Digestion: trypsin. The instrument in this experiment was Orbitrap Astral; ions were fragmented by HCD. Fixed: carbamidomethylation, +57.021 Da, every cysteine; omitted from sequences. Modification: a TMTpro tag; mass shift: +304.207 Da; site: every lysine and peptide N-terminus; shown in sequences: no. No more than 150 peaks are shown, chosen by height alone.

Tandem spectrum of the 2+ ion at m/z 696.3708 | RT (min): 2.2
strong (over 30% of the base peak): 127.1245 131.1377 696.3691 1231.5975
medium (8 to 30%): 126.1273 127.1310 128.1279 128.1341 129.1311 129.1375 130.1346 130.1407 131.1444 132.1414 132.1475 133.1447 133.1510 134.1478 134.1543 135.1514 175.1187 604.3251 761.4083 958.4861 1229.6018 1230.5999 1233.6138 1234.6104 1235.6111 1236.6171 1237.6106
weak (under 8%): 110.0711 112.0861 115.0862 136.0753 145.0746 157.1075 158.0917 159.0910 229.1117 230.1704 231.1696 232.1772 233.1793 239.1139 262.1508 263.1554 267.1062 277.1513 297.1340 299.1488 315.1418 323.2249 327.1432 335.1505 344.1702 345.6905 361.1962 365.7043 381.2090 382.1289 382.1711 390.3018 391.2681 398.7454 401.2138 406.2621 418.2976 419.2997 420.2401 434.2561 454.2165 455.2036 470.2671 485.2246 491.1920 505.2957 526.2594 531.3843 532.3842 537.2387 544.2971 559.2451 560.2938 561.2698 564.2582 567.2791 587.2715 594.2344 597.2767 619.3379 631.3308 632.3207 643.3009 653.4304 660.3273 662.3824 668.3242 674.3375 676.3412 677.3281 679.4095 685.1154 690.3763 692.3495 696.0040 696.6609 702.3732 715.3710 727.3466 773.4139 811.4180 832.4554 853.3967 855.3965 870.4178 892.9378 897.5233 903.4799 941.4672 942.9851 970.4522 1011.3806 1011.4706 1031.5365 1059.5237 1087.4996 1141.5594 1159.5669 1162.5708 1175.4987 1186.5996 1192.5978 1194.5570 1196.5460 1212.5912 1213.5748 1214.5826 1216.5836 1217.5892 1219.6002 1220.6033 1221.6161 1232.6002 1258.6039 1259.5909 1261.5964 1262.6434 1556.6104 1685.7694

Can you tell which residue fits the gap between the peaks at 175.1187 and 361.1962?
The interval measures 186.0775 and matches tryptophan (W), residue mass 186.0793.

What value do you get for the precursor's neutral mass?
1390.727 Da, the result of (m/z minus 1.00728) times 2.

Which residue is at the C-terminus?
Arginine, i.e. R.

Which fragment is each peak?
m/z 175.12: y1 +R
m/z 361.20: y2 +W
m/z 560.29: y4 +AQ
m/z 631.33: y5 +A
m/z 702.37: y6 +A
m/z 773.41: y7 +A
m/z 958.49: y9 +AN
m/z 434.26: b1 +E
m/z 505.30: b2 +A
m/z 619.34: b3 +N
m/z 690.38: b4 +A
m/z 761.41: b5 +A
m/z 832.46: b6 +A
m/z 903.48: b7 +A
m/z 1031.54: b8 +Q
m/z 157.11: y1-H2O
m/z 158.09: y1-NH3
m/z 344.17: y2-NH3
m/z 870.42: y8-NH3
m/z 941.47: y9-NH3
m/z 406.26: a1
m/z 662.38: a4
m/z 696.37: prec²⁺
m/z 112.09: immonium R-NH3
m/z 159.09: immonium W
m/z 126.13: reporter ion
m/z 127.12: reporter ion
m/z 127.13: reporter ion
m/z 128.13: reporter ion
m/z 128.13: reporter ion
m/z 129.13: reporter ion
m/z 129.14: reporter ion
m/z 130.13: reporter ion
m/z 130.14: reporter ion
m/z 131.14: reporter ion
m/z 131.14: reporter ion
m/z 132.14: reporter ion
m/z 132.15: reporter ion
m/z 133.14: reporter ion
m/z 133.15: reporter ion
m/z 134.15: reporter ion
m/z 134.15: reporter ion
m/z 135.15: reporter ion

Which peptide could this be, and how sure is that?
{"EANAAAAQWR": "99%"}

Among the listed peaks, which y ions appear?
y1, y2, y4, y5, y6, y7 and y9.

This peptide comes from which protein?
Homer protein homolog 3 (HOMER3, Q9NSC5), residues 205 to 214.

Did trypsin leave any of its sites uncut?
It has none.